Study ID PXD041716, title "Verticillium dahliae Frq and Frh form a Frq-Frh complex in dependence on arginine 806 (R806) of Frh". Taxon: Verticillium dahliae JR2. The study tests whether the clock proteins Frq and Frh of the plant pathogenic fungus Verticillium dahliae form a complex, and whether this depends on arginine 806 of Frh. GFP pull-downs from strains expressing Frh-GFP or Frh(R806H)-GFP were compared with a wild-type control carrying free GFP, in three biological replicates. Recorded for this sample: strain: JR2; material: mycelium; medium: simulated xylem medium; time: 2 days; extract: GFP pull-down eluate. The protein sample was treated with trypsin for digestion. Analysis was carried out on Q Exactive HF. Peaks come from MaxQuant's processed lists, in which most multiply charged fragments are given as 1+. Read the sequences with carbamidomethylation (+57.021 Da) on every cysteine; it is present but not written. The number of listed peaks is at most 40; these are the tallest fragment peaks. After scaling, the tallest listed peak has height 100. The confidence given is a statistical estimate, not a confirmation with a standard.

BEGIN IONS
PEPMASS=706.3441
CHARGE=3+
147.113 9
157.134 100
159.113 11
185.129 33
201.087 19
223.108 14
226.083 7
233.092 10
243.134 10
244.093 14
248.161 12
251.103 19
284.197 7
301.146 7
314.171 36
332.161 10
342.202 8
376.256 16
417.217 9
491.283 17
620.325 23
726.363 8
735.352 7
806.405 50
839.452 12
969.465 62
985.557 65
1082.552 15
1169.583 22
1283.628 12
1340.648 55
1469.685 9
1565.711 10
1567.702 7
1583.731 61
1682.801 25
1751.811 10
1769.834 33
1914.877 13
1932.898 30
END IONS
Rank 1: AIYSVNEGNSLYWEDKTK
Confidence in the match: 0.99
Modified residues: none
Theoretical neutral mass: 2116.0113 Da
Error: -0.4 ppm
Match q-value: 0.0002
From protein: Fructose-1,6-bisphosphatase (BJF96_g3034, A0A2J8F4M6)
Residues: 219-236
Taxon: Verticillium dahliae
Residues the ladder does not order: A1-I2
Fragment ions: 147.113 is y1, 157.134 is a2, 185.129 is b2, 223.108 is int YS-CO, 226.083 is int NE-H2O, 233.092 is int YS-H2O, 244.093 is int NE, 248.161 is y2, 251.103 is int YS, 376.256 is y3, 417.217 is b4-H2O, 491.283 is y4, 620.325 is y5, 735.352 is y12++, 806.405 is y6, 969.465 is y7, 1082.552 is y8, 1169.583 is y9, 1283.628 is y10, 1340.648 is y11, 1469.685 is y12, 1565.711 is y13-H2O, 1583.731 is y13, 1682.801 is y14, 1751.811 is y15-H2O, 1769.834 is y15, 1914.877 is y16-H2O, 1932.898 is y16